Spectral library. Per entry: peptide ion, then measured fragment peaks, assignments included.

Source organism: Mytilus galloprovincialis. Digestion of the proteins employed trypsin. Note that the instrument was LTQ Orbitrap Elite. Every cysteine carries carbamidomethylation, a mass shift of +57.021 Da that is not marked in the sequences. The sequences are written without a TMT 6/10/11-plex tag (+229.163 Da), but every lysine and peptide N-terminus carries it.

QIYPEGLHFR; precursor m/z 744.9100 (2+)
• 110.071: 690 = Imm-H
• 120.080: 76 = Imm-F
• 136.075: 81 = Imm-Y
• 158.092: 68 = y1-NH3
• 173.149: 81
• 175.119: 363 = y1
• 175.156: 73
• 186.153: 71
• 188.159: 171
• 227.102: 124
• 230.170: 999 = intact tag
• 247.196: 101
• 251.247: 751
• 255.248: 727
• 255.260: 767
• 257.139: 153
• 257.254: 951
• 259.261: 795
• 259.273: 736
• 261.268: 918
• 262.154: 59
• 284.123: 235 = internal PEG
• 285.134: 106
• 305.160: 80 = y2-NH3
• 308.172: 135 = internal GLH
• 322.187: 96 = y2
• 330.233: 431 = a1
• 351.311: 84
• 358.228: 923 = b1
• 369.212: 114
• 376.276: 110
• 397.207: 90 = internal PEGL
• 399.213: 111
• 442.218: 305 = y3-NH3
• 443.316: 126 = a2
• 459.244: 105 = y3
• 471.311: 352 = b2
• 506.271: 109
• 534.266: 142 = internal PEGLH
• 572.326: 77 = y4
• 606.379: 63 = a3
• 612.320: 58 = y5-NH3
• 629.350: 299 = y5
• 634.374: 359 = b3
• 669.330: 58
• 681.336: 61 = internal PEGLHF
• 697.326: 55
• 699.344: 59
• 795.411: 67
• 820.406: 52
• 838.419: 173 = y7-NH3
• 855.444: 384 = y7
• 860.469: 128 = b5
• 917.490: 295 = b6
• 1002.572: 73
• 1018.511: 161 = y8
• 1030.569: 101 = b7
• 1131.581: 139 = y9
• 1141.573: 62
• 1330.676: 109
• 1331.684: 411
• 1333.700: 371
• 1346.120: 52
• 1476.328: 49
P(correct): 99%

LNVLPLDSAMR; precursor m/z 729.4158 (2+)
• 104.052: 51 = Imm-M
• 110.070: 78
• 115.086: 31
• 136.075: 126
• 158.091: 75 = y1-NH3
• 174.068: 66
• 175.089: 34
• 175.118: 377 = y1
• 183.148: 151 = internal LP-CO
• 186.123: 116 = internal NV-CO
• 186.151: 64
• 188.158: 99
• 211.142: 91 = internal LP
• 214.117: 69 = internal NV
• 228.133: 55
• 230.169: 999 = intact tag
• 248.179: 120
• 251.246: 489
• 253.240: 405
• 253.252: 456
• 256.092: 43
• 257.253: 472
• 257.266: 440
• 259.260: 548
• 259.272: 485
• 261.266: 585
• 289.131: 168 = y2-NH3
• 306.157: 54 = y2
• 315.257: 252 = a1
• 326.169: 261 = internal PLD
• 327.201: 40 = internal NVL
• 343.251: 261 = b1
• 351.309: 37
• 377.194: 35 = y3
• 395.190: 49
• 413.200: 69 = internal PLDS
• 429.300: 49 = a2
• 446.216: 48 = y4-H2O
• 447.199: 47 = y4-NH3
• 456.242: 43
• 457.293: 609 = b2
• 464.225: 788 = y4
• 484.235: 86 = internal PLDSA
• 528.366: 380 = a3
• 555.376: 33
• 556.361: 559 = b3
• 579.251: 34 = y5
• 605.348: 30
• 641.449: 88 = a4
• 669.445: 519 = b4
• 772.359: 161 = y7-NH3
• 789.385: 362 = y7
• 902.470: 172 = y8
• 994.602: 66 = b7
• 1001.531: 76 = y9
• 1098.546: 67 = y10-NH3
• 1115.577: 181 = y10
• 1228.657: 105
• 1283.674: 40
• 1299.701: 134
• 1300.697: 423
• 1302.708: 404
• 1434.338: 38
• 1457.823: 104 = p
P(correct): 99%

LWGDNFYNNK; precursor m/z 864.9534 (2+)
• 120.080: 22 = Imm-F
• 136.075: 28 = Imm-Y
• 159.090: 68 = Imm-W
• 173.148: 48
• 175.155: 20
• 186.151: 55
• 188.158: 87
• 229.165: 35
• 229.184: 18
• 230.075: 15
• 230.168: 999 = intact tag
• 234.122: 13
• 248.179: 19
• 251.246: 458
• 253.253: 554
• 257.253: 436
• 257.266: 389
• 259.272: 414
• 287.096: 17 = internal GDN
• 313.241: 20
• 315.257: 210 = a1
• 330.266: 16
• 342.105: 12
• 343.251: 249 = b1
• 351.308: 41
• 359.131: 20 = internal WGD
• 376.273: 92 = y1
• 406.168: 14
• 434.162: 12 = internal GDNF
• 473.173: 18 = internal WGDN
• 490.315: 75 = y2
• 501.336: 44 = a2
• 529.329: 67 = b2
• 552.202: 11
• 570.302: 12
• 586.350: 32 = b3
• 587.329: 16 = y3-NH3
• 592.245: 10
• 603.376: 17
• 604.357: 88 = y3
• 615.324: 14
• 620.240: 11
• 629.390: 18
• 701.377: 160 = b4
• 767.418: 67 = y4
• 778.383: 11
• 787.426: 27 = a5
• 815.419: 128 = b5
• 914.486: 25 = y5
• 934.490: 61 = a6
• 962.486: 62 = b6
• 1028.526: 36 = y6
• 1097.541: 29
• 1125.531: 14
• 1183.531: 15
• 1200.579: 27 = y8
• 1201.568: 13
• 1239.573: 14
• 1354.604: 16
• 1368.610: 15
• 1386.629: 17
• 1497.699: 10
• 1557.739: 11
• 1571.753: 17
P(correct): 99%